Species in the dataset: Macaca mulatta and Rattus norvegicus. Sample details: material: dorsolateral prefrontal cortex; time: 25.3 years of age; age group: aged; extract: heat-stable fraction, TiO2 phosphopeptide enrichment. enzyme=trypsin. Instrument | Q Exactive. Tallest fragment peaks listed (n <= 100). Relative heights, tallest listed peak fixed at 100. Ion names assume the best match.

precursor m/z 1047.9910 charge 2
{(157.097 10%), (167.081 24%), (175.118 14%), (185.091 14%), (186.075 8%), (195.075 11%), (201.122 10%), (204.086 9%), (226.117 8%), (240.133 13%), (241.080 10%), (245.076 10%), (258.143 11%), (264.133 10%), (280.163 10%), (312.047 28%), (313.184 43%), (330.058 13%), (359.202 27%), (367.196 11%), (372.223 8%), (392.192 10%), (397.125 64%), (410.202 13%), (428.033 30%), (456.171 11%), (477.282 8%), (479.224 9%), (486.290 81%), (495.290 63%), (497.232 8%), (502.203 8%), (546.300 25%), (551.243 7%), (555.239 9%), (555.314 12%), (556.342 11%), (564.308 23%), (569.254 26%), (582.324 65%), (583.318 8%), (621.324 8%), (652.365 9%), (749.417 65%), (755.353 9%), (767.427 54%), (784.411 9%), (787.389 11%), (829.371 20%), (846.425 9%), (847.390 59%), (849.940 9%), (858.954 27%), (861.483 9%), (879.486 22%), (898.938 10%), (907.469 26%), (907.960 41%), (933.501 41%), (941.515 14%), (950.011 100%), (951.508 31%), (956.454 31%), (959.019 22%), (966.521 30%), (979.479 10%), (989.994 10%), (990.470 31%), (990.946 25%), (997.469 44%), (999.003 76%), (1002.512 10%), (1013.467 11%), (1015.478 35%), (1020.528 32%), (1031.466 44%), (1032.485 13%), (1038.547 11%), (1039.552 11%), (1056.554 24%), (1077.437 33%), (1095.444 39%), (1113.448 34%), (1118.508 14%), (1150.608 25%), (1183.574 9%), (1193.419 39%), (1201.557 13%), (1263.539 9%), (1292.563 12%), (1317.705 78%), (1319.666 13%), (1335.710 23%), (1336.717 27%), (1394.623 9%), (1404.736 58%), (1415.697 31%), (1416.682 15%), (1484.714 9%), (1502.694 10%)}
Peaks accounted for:
486.290: y4
847.390: y7 +PPS[Phospho]
1031.466: y9 +PS
1118.508: y10 +S
1502.694: y14
201.122: b2 +LS
258.143: y2-H2O
555.314: y5-H3PO4
652.365: y6-H3PO4
749.417: y7-H3PO4
829.371: y7-H2O
933.501: y9-H3PO4
1013.467: y9-H2O
1020.528: y10-H3PO4
551.243: y10-NH3^2
1317.705: y13-H3PO4
1404.736: y14-H3PO4
1484.714: y14-H2O
898.938: y17-H3PO4^2
280.163: b3-H2O
367.196: b4-H3PO4
495.290: b5-H3PO4
582.324: b6-H3PO4
879.486: b9-H3PO4
966.521: b10-H3PO4
1150.608: b12-H3PO4
999.003: parent-H3PO4^2
313.184: KSP internal
Rank 1: LSPS[Phospho]KSPSLSPSPPS[Phospho]PLEK (weak, 45%) / LS[Phospho]PSKSPSLSPSPPS[Phospho]PLEK (weak, 45%) / LSPSKS[Phospho]PSLSPSPPS[Phospho]PLEK (very weak, 5%)